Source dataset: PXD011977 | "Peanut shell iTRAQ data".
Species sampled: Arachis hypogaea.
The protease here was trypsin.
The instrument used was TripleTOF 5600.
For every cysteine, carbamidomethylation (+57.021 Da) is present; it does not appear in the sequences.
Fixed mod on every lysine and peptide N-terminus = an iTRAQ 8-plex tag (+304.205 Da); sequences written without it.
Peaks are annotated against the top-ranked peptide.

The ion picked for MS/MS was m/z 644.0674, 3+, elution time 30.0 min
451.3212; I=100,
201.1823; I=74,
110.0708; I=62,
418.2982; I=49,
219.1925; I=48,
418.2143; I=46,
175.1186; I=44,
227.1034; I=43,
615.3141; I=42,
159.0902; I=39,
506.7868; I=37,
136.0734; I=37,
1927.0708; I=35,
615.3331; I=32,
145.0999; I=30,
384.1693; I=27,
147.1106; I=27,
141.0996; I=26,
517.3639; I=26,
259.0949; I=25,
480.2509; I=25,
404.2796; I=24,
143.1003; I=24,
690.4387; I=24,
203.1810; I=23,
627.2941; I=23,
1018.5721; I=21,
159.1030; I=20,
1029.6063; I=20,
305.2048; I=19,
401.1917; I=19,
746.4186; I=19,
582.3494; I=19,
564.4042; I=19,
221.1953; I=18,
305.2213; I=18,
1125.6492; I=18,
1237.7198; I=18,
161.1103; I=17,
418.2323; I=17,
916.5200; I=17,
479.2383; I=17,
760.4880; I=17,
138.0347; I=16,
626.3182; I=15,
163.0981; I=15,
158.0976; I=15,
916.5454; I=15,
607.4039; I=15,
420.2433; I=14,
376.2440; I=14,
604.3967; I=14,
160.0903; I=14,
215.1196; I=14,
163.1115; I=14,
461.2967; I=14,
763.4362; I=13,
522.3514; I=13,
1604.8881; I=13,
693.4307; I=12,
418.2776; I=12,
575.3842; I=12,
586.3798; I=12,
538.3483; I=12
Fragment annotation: 451.3212 y1, 564.4042 y2, 404.2796 b1, 517.3639 b2, 604.3967 b3, 506.7868 b7(2+), 1125.6492 b8, 586.3798 b3-18, 110.0708 immonium H
Candidate peptides:
1. VISHGVDLLQLK	near certain, 99%
PTMs: only the fixed ones; Calculated mass: 1929.1873 Da; Backbone bonds with an ion: 7 of 11; Residues the ladder does not order: H4-D7, L9-Q10